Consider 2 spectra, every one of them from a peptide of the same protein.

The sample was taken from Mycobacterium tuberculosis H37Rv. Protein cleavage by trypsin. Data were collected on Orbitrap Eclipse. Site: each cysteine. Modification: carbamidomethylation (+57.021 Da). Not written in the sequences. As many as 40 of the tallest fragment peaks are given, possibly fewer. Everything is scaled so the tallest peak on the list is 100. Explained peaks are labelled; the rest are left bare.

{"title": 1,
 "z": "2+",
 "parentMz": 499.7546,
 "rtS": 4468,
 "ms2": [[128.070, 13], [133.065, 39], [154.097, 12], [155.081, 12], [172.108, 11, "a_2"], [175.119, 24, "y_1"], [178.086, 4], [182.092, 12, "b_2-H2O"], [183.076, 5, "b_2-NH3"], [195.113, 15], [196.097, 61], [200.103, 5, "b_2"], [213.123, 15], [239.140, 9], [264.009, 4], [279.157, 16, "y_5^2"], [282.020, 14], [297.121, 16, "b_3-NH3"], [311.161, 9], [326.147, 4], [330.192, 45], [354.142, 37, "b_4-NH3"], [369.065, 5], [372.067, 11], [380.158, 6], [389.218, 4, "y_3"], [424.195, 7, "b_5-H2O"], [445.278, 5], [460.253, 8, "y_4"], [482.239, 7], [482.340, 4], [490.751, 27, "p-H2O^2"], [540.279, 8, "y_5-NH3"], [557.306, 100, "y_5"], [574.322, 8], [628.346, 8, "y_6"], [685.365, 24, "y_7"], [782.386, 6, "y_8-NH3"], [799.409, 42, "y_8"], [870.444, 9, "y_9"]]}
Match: QANGAPAVDR
Assignment confidence: very high

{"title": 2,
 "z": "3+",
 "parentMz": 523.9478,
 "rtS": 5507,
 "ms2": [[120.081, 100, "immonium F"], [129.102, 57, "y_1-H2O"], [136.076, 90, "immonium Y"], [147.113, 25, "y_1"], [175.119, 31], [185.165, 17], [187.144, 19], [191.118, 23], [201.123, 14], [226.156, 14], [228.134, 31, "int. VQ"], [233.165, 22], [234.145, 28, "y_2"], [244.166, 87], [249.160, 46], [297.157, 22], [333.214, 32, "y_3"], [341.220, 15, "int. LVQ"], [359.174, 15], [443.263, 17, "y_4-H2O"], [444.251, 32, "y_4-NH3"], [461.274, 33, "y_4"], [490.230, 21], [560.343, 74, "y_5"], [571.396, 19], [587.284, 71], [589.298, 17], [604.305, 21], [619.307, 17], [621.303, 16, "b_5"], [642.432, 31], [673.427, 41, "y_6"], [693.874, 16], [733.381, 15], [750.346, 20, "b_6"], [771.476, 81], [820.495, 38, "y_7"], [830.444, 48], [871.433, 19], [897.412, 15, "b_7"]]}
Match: TKNNYEFLVQVSK
Assignment confidence: very high

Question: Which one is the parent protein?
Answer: Transcription termination factor Rho (rho, P9WHF3).

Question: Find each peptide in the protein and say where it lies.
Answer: QANGAPAVDR (75-84), TKNNYEFLVQVSK (581-593).

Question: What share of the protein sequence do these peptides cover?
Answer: Residue count: 23 covered of 602 total (4%).